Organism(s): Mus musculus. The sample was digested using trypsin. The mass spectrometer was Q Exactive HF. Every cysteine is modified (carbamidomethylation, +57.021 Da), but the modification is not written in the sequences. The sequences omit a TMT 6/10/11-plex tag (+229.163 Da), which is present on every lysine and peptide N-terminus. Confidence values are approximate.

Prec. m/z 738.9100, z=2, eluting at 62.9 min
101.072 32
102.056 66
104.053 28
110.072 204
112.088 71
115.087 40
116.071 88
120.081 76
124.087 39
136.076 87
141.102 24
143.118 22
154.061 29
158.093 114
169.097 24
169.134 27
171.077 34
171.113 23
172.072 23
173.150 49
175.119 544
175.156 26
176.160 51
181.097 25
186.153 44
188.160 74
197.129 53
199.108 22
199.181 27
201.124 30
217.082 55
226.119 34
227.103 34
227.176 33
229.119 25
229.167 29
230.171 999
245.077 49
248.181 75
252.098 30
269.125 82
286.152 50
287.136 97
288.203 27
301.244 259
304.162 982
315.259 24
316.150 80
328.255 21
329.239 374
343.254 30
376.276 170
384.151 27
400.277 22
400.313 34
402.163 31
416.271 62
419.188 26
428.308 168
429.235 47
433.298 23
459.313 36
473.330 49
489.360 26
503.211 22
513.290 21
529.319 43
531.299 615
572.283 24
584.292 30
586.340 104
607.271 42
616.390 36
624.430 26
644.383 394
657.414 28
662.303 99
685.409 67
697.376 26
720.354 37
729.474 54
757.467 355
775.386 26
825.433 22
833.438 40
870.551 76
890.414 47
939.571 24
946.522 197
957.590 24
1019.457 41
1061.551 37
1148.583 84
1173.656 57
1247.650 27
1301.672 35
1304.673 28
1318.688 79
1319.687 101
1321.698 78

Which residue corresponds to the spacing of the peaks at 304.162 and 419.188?
gap=115.026; residue=aspartate (D); residue mass=115.027

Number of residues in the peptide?
Its length is 11 residues.

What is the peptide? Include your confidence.
1. VSDLLLSTDER - high

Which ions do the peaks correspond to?
y1 at 175.12, y2 at 304.16, y3 at 419.19, y5 at 607.27, y6 at 720.35, y7 at 833.44, y8 at 946.52, y9 at 1061.55, y10 at 1148.58, b1 at 329.24, b2 at 416.27, b3 at 531.30, b4 at 644.38, b5 at 757.47, b6 at 870.55, b7 at 957.59, b9 at 1173.66, y1-NH3 at 158.09, y2-H2O at 286.15, y2-NH3 at 287.14, y3-NH3 at 402.16, y4-NH3 at 503.21, b3-H2O at 513.29, b7-H2O at 939.57, a1 at 301.24, a4 at 616.39, a5 at 729.47, int LL-CO at 199.18, int LS at 201.12, int TD at 217.08, int LL at 227.18, int DL at 229.12, int DE at 245.08, int SDL at 316.15, int SDLL at 429.24, imm E at 102.06, imm R-NH3 at 112.09, cleaved tag at 230.17
Likely also present: MEGDLNEMEIQLSHANR (3+, m/z 739.36): y5 at 584.29, b4 at 662.30, y6 at 697.38, b5 at 775.39, y7 at 825.43